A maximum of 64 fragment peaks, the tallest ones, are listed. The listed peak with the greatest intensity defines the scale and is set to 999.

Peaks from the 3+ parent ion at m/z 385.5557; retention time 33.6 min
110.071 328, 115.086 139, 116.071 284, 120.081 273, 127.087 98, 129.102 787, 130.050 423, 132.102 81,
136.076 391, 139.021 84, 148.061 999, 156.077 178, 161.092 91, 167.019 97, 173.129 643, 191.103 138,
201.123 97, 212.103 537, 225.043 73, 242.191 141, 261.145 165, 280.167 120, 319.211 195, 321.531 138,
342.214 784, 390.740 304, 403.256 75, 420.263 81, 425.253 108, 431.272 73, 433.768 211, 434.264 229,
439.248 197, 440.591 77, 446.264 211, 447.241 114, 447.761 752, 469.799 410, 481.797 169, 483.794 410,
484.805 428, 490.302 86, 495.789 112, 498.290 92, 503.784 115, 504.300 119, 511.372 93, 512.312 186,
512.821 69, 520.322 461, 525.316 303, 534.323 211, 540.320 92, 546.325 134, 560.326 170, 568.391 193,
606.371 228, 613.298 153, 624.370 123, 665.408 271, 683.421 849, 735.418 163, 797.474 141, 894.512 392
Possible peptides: {"RKLIGDPNLE": "99%"}
Mods: none
Chemical formula: C50H87N15O16
Calculated monoisotopic mass: 1153.6455 Da
Precursor error: -0.2 ppm
Cleavages seen: 6 of 9
Protein match: GTP-binding nuclear protein Ran (RAN, P62826)
Residues: 166-175
Precursor neutral mass: 1153.645 Da
Order not shown by the fragments: R1-I4
Fragment matches:
| m/z | ion |
|---|---|
| 148.061 | y(1) +E |
| 261.145 | y(2) +L |
| 511.372 | b(4) |
| 568.391 | b(5) +G |
| 683.421 | b(6) +D |
| 342.214 | b(6)²⁺ |
| 390.740 | b(7)²⁺ +P |
| 894.512 | b(8) +N |
| 447.761 | b(8)²⁺ |
| 504.300 | b(9)²⁺ +L |
| 130.050 | y(1)-H2O |
| 665.408 | b(6)-H2O |
| 439.248 | b(8)-NH3²⁺ |
| 495.789 | b(9)-NH3²⁺ |

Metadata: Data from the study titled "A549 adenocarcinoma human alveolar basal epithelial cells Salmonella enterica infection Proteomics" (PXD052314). The study's record names Escherichia coli and Homo sapiens. Conditions of this sample: strain: A549; material: cells. Prep note: protease digestion skipped. Spectra were acquired by HCD fragmentation; the instrument was Orbitrap Exploris 480.